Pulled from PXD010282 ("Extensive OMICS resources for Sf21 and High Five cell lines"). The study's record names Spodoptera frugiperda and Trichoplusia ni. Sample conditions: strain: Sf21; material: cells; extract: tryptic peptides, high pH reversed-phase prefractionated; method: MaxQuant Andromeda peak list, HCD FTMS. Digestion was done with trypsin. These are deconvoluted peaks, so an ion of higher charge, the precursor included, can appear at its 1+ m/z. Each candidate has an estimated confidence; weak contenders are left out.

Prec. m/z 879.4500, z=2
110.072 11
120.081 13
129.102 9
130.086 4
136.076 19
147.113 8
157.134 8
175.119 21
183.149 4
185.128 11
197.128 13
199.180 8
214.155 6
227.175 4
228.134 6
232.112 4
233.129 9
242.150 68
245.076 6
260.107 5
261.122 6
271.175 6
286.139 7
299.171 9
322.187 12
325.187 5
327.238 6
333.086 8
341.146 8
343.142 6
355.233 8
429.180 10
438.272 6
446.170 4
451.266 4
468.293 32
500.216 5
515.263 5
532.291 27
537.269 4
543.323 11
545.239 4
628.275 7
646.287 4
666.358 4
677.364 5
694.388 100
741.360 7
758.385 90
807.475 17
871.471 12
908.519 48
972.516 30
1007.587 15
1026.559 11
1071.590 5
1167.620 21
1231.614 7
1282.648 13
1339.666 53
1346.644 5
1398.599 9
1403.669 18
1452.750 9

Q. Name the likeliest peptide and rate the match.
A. GAIIGDC[Carbamidomethyl]VTIPEPLM[Oxidation]R
Confidence: 99%

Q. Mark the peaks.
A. 175.119 y1; 214.155 a3; 242.150 b3; 286.139 internal IGD; 327.238 a4; 333.086 internal GDC[Carbamidomethyl]; 355.233 b4; 446.170 internal IGDC[Carbamidomethyl]; 468.293 y4-CH4SO; 515.263 y4-NH3; 532.291 y4; 694.388 y6-CH4SO; 741.360 y6-NH3; 758.385 y6; 807.475 y7-CH4SO; 871.471 y7; 908.519 y8-CH4SO; 972.516 y8; 1007.587 y9-CH4SO; 1071.590 y9; 1167.620 y10-CH4SO; 1231.614 y10; 1282.648 y11-CH4SO; 1339.666 y12-CH4SO; 1346.644 y11; 1403.669 y12; 1452.750 y13-CH4SO

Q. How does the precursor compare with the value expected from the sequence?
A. Using the theoretical m/z of 879.4499, one obtains an error of +0.2 ppm.